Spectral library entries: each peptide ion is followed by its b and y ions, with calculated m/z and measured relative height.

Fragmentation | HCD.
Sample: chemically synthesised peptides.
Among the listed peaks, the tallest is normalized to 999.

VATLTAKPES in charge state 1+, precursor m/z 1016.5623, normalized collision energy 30
460.24, 999 [y4]
272.16, 908 [b3]
557.33, 753 [b6]
332.15, 688 [y3]
486.29, 661 [b5]
385.24, 337 [b4]
531.28, 337 [y5]
685.42, 298 [b7]
632.33, 221 [y6]
911.52, 182 [b9]
782.48, 169 [b8]
171.11, 156 [b2]
745.41, 130 [y7]

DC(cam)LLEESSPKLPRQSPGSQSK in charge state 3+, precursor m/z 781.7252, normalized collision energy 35
276.06, 999 [b2]
389.15, 440 [b3]
705.40, 330 [y13++]
921.47, 330 [y17++]
792.43, 240 [y15++]
978.01, 240 [y18++]
1071.55, 240 [y10]
856.95, 220 [y16++]
603.31, 140 [y6]
234.14, 130 [y2]
147.11, 120 [y1]
748.91, 120 [y14++]
1034.56, 80 [y19++]
536.28, 70 [y10++]
502.23, 60 [b4]
1184.64, 60 [y11]
1409.79, 50 [y13]
690.34, 40 [y7]
362.20, 30 [y3]
449.24, 30 [y4]
592.82, 30 [y11++]
506.26, 20 [y5]
631.28, 20 [b5]
656.87, 20 [y12++]
1312.73, 20 [y12]
818.40, 10 [y8]

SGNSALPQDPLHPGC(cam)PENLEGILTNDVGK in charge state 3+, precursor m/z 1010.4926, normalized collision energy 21
1250.61, 999 [y23++]
530.26, 302 [b6]
1080.53, 132 [b11]
1307.15, 132 [y24++]
417.17, 94 [b5]
906.94, 57 [y17++]
746.40, 38 [y7]
870.40, 38 [b9]
916.51, 38 [y9]
1138.05, 38 [y21++]
1342.67, 38 [y25++]
259.10, 19 [b3]
346.14, 19 [b4]
633.32, 19 [y6]
749.89, 19 [y14++]
1045.55, 19 [y10]
1217.59, 19 [b12]

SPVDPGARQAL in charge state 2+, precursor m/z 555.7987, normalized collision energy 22
712.41, 999 [y7]
399.19, 723 [b4]
827.44, 379 [y8]
490.25, 207 [b10++]
284.16, 172 [b3]
512.28, 138 [y10++]
185.09, 103 [b2]
356.71, 103 [y7++]
926.51, 103 [y9]
463.76, 34 [y9++]
615.36, 34 [y6]

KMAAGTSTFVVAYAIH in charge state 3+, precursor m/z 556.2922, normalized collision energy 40
156.08, 999 [y1]
269.16, 220 [y2]
574.30, 180 [y5]
503.26, 130 [y4]
748.37, 130 [b8]
895.43, 130 [b9]
340.20, 110 [y3]
673.37, 110 [y6]
994.50, 60 [b10]
560.29, 50 [b6]
647.32, 40 [b7]
331.18, 30 [b3]
402.22, 30 [b4]
459.24, 30 [b5]
772.44, 30 [y7]

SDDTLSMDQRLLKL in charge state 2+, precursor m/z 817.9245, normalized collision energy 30
1103.62, 999 [y9]
419.14, 829 [b4]
770.52, 579 [y6]
260.20, 569 [y2]
318.09, 400 [b3]
1016.59, 330 [y8]
885.55, 320 [y7]
1375.65, 280 [b12]
203.07, 270 [b2]
1216.71, 240 [y10]
716.90, 190 [y12++]
532.22, 170 [b5]
659.38, 130 [y11++]
1262.57, 130 [b11]
552.32, 120 [y9++]
1149.48, 120 [b10]
373.28, 100 [y3]
575.25, 100 [b10++]
619.26, 80 [b6]
642.47, 70 [y5]
608.86, 60 [y10++]
1317.76, 60 [y11]
774.41, 40 [y13++]
1432.78, 40 [y12]

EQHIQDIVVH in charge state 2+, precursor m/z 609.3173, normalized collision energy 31
156.08, 999 [y1]
480.77, 370 [y8++]
255.15, 270 [y2]
395.17, 220 [b3]
963.49, 150 [b8]
710.38, 120 [y6]
823.47, 120 [y7]
864.42, 120 [b7]
751.34, 100 [b6]
1062.56, 100 [b9]
508.25, 90 [b4]
960.53, 70 [y8]
354.21, 60 [y3]
467.30, 50 [y4]
582.32, 40 [y5]
636.31, 40 [b5]
258.11, 30 [b2]
432.71, 20 [b7++]
544.80, 20 [y9++]

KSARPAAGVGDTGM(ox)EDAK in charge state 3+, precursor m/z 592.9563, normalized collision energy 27
824.88, 999 [y17++]
939.37, 633 [y9]
419.75, 506 [b9++]
780.36, 450 [b16++]
767.32, 295 [y7]
218.15, 267 [y2]
505.77, 239 [b11++]
666.28, 211 [y6]
739.42, 211 [b8]
815.88, 183 [b17++]
838.49, 169 [b9]
882.35, 169 [y8]
556.30, 155 [b12++]
370.21, 141 [b8++]
384.17, 141 [y7++]
781.37, 141 [y16++]
147.11, 127 [y1]
448.26, 127 [b10++]
333.18, 70 [y3]
462.22, 56 [y4]
583.75, 56 [y12++]
609.25, 56 [y5]
682.40, 56 [b7]
441.68, 42 [y8++]
722.85, 42 [b15++]

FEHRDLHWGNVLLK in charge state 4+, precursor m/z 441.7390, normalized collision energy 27
646.80, 999 [b10++]
696.33, 629 [b11++]
496.61, 542 [y12+++]
539.63, 542 [y13+++]
147.11, 370 [y1]
468.23, 345 [b7++]
260.20, 321 [y2]
373.28, 296 [y3]
643.41, 271 [y6]
431.54, 185 [b10+++]
589.78, 173 [b9++]
829.49, 136 [y7]
586.39, 123 [y5]
752.88, 111 [b12++]
798.39, 111 [b6]
277.12, 99 [b2]
393.52, 99 [b9+++]
472.35, 86 [y4]
685.31, 74 [b5]
415.25, 62 [y7++]
561.27, 62 [b8++]
935.45, 62 [b7]
312.49, 49 [b7+++]
343.16, 49 [b5++]
483.78, 49 [y8++]
236.68, 37 [y4++]
374.51, 37 [b8+++]
187.14, 25 [y3++]
399.70, 25 [b6++]
450.93, 25 [y11+++]